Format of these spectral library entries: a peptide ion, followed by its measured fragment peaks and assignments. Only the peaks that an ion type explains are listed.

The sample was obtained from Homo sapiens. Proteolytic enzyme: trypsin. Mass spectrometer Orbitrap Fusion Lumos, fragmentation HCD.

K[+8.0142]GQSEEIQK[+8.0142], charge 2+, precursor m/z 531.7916
(137.116 85%) = y(1)-H2O
(155.127 44%) = y(1)
(265.175 20%) = y(2)-H2O
(266.159 25%) = y(2)-NH3
(283.185 22%) = y(2)
(378.259 21%) = y(3)-H2O
(379.244 10%) = y(3)-NH3
(396.270 36%) = y(3)
(522.781 47%) = parent-H2O^2
(523.280 47%) = parent-NH3^2
(649.300 15%) = b(6)-H2O
(667.316 57%) = b(6)
(741.387 19%) = y(6)
(752.406 12%) = a(7)
(762.380 12%) = b(7)-H2O
(780.401 65%) = b(7)
(869.448 11%) = y(7)
(891.433 10%) = b(8)-NH3
(908.456 41%) = b(8)
(926.470 100%) = y(8)
Estimated probability: 0.99

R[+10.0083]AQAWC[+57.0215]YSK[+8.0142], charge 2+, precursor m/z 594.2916
(136.074 100%) = imm Y
(137.115 72%) = y(1)-H2O
(155.125 63%) = y(1)
(242.156 77%) = y(2)
(405.218 35%) = y(3)
(585.274 88%) = parent-H2O^2
(585.777 92%) = parent-NH3^2
(623.321 51%) = b(5)
(783.352 82%) = b(6)
(918.417 75%) = a(7)
(946.410 67%) = b(7)
(1033.439 68%) = b(8)
Estimated probability: 0.99